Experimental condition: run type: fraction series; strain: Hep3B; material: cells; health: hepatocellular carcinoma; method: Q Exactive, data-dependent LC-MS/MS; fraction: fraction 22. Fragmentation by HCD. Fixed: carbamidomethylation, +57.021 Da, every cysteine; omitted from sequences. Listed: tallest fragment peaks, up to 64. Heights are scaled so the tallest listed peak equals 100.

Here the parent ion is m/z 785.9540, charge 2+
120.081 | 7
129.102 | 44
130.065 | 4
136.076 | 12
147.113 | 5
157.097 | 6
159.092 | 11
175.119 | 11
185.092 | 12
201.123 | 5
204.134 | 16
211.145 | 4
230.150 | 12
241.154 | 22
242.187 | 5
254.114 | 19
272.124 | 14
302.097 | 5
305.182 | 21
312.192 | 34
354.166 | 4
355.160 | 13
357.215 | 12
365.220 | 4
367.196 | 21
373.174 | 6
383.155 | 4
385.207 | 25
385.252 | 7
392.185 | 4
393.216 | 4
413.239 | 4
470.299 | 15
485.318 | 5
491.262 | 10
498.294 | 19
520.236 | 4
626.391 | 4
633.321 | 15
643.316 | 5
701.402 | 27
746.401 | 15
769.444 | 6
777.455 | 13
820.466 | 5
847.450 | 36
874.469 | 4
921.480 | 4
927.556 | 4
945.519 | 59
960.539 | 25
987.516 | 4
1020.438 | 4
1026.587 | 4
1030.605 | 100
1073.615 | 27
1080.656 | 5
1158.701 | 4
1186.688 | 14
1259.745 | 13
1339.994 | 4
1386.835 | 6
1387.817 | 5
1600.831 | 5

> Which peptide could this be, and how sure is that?
SPSILKPFPLWTGK
Estimated confidence: 99%
Other possibilities: none

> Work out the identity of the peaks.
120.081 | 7 Imm-F
129.102 | 44 y1-H2O
130.065 | 4 n/a
136.076 | 12 n/a
147.113 | 5 y1
157.097 | 6 a2
159.092 | 11 Imm-W
175.119 | 11 n/a
185.092 | 12 b2
201.123 | 5 int(SI)
204.134 | 16 y2
211.145 | 4 int(PL)
230.150 | 12 n/a
241.154 | 22 n/a
242.187 | 5 int(LK)
254.114 | 19 b3-H2O
272.124 | 14 b3
302.097 | 5 n/a
305.182 | 21 y3
312.192 | 34 n/a
354.166 | 4 n/a
355.160 | 13 n/a
357.215 | 12 a4
365.220 | 4 n/a
367.196 | 21 b4-H2O
373.174 | 6 n/a
383.155 | 4 n/a
385.207 | 25 b4
385.252 | 7 n/a
392.185 | 4 n/a
393.216 | 4 n/a
413.239 | 4 n/a
470.299 | 15 a5
485.318 | 5 n/a
491.262 | 10 y4
498.294 | 19 b5
520.236 | 4 n/a
626.391 | 4 b6
633.321 | 15 n/a
643.316 | 5 n/a
701.402 | 27 y6
746.401 | 15 n/a
769.444 | 6 n/a
777.455 | 13 n/a
820.466 | 5 n/a
847.450 | 36 n/a
874.469 | 4 n/a
921.480 | 4 n/a
927.556 | 4 n/a
945.519 | 59 y8
960.539 | 25 n/a
987.516 | 4 n/a
1020.438 | 4 n/a
1026.587 | 4 n/a
1030.605 | 100 n/a
1073.615 | 27 y9
1080.656 | 5 n/a
1158.701 | 4 n/a
1186.688 | 14 y10
1259.745 | 13 n/a
1339.994 | 4 n/a
1386.835 | 6 n/a
1387.817 | 5 n/a
1600.831 | 5 n/a

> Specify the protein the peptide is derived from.
DNA-directed RNA polymerase I subunit RPA1 (POLR1A, O95602), residues 672 to 685.

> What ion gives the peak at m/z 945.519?
Ion: y8. m/z: 945.519. Corresponds to the last 8 residues (PFPLWTGK), charge 1+.

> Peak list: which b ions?
b2, b3, b4, b5 and b6.

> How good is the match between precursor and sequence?
Taking 785.9532 as the calculated m/z, the error equals +1.0 ppm.